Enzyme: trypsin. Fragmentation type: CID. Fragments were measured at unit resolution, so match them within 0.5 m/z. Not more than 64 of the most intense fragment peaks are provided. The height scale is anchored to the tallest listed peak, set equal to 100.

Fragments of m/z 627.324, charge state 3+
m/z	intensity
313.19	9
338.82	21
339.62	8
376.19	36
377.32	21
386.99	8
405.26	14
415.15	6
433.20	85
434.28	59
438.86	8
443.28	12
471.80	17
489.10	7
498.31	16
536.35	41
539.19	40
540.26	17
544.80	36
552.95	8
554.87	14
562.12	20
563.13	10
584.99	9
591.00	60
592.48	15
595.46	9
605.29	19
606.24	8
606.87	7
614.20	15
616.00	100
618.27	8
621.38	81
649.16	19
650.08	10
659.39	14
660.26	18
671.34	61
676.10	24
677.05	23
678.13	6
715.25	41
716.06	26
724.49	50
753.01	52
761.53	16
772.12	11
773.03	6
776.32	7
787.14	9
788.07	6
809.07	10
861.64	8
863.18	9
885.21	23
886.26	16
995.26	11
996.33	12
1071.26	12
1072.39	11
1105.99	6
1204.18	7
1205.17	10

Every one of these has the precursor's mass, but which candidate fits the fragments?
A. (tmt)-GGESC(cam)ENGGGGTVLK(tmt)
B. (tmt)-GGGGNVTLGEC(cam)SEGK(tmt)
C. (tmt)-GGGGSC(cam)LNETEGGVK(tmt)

B ((tmt)-GGGGNVTLGEC(cam)SEGK(tmt)). Matched ions (b and y): 2 for A, 14 for B and 2 for C.

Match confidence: 99%
Assigned peaks: b11++ = 616.00, y2 = 433.20, p-H2O+++ = 621.38, b6 = 671.34, b14++ = 753.01, b13++ = 724.49, b10++ = 536.35, b13-H2O++ = 715.25, y1 = 376.19, b8 = 885.21, y3 = 562.12, y4 = 649.16, y9++ = 605.29, b9++ = 471.80, b8 isotope = 886.26, y7++ = 498.31, y8++ = 554.87, y5++ = 405.26, b8++ = 443.28, b10 = 1071.26, b7 = 772.12, y7 = 995.26, y4 isotope = 650.08, y5 = 809.07, b7++ = 386.99, y7-H2O++ = 489.10, b7 isotope = 773.03, y2-H2O = 415.15